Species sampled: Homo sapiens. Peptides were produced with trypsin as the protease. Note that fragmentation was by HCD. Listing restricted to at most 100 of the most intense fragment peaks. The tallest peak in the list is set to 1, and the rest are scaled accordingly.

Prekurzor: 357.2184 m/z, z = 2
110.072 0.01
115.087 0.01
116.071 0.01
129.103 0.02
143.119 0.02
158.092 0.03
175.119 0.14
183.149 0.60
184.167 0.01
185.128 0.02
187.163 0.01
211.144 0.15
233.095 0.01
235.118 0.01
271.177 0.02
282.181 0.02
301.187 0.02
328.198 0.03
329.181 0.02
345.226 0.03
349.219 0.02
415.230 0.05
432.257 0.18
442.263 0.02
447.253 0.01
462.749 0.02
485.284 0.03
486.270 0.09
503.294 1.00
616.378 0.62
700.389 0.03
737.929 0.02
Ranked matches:
1) PLASGIR (0.99)
PTMs: none; Elemental formula: C31H56N10O9; Calculated monoisotopic mass: 712.4232 Da; Bond coverage: 5 of 6; From protein: Metastasis-associated protein MTA2 (MTA2, O94776); Position in protein: 578-584; Measured neutral mass: 712.422 Da
Fragment ions: 503.294 is y5, 616.378 is y6, 183.149 is a2, 432.257 is y4, 211.144 is b2, 175.119 is y1, 486.270 is y5-NH3, 415.230 is y4-NH3, 328.198 is y3-NH3, 345.226 is y3, 158.092 is y1-NH3, 485.284 is y5-H2O, 271.177 is y2-NH3, 329.181 is LASG internal, 282.181 is b3, 185.128 is LA internal